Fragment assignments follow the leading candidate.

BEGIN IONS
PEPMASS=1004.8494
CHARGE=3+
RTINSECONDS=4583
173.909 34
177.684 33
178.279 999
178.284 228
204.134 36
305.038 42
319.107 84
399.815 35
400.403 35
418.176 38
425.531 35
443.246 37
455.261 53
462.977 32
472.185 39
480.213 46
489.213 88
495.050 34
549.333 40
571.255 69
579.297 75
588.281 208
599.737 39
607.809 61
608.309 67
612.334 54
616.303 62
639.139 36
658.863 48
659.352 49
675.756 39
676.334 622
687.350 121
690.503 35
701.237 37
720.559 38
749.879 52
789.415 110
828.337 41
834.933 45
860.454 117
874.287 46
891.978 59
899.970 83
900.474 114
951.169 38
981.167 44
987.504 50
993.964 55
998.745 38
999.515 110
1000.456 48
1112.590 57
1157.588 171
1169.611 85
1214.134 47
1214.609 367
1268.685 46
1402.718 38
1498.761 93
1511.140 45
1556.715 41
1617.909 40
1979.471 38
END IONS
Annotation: 204.134 -> y2 +GK | 480.213 -> y4 +M[+15.9949]E | 676.334 -> y6 +PV | 789.415 -> y7 +L | 860.454 -> y8 +A | 1157.588 -> y11 +PEA | 579.297 -> y11^2+ | 1214.609 -> y12 +G | 607.809 -> y12^2+ | 1498.761 -> y15 +GNI | 749.879 -> y15^2+ | 834.933 -> y17^2+ +GL | 319.107 -> b3 +GNM[+15.9949] | 418.176 -> b4 +V | 489.213 -> b5 +A | 588.281 -> b6 +V | 687.350 -> b7 +V | 612.334 -> y6-CH4SO | 472.185 -> b5-NH3 | 571.255 -> b6-NH3 | 659.352 -> a7 | 608.309 -> y12^2+ iso1
Match: GNM[+15.9949]VAVVTDGTAVLGLGNIGPEAALPVM[+15.9949]EGK - high, 90%
Modified residues: oxidation on M3 and oxidation on M28
Mass error: -1.5 ppm
Share of listed intensity explained: 45%
Backbone bonds with an ion: 14 of 30
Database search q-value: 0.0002
From protein: Bifunctional malic/malolactic enzyme (ytsJ, O34962)
Position in protein: 61-91
Taxon: Bacillus subtilis
Observed mass: 3011.526 Da
Residues the ladder does not order: G1-M3, T8-L14, G15-L16, G17-I19, P21-A23, P26-V27, M28-E29, G30-K31

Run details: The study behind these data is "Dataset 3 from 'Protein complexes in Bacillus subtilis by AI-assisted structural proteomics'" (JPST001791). The origin of the sample is Bacillus subtilis subsp. subtilis str. 168. Recorded for this sample: strain: 168; material: cells, soluble proteome; treatment: in-cell crosslinking with DSSO; extract: crosslinked peptides enriched by cation exchange and size exclusion chromatography. The proteins underwent trypsin digestion. Mass spectrometer: Orbitrap Fusion Lumos.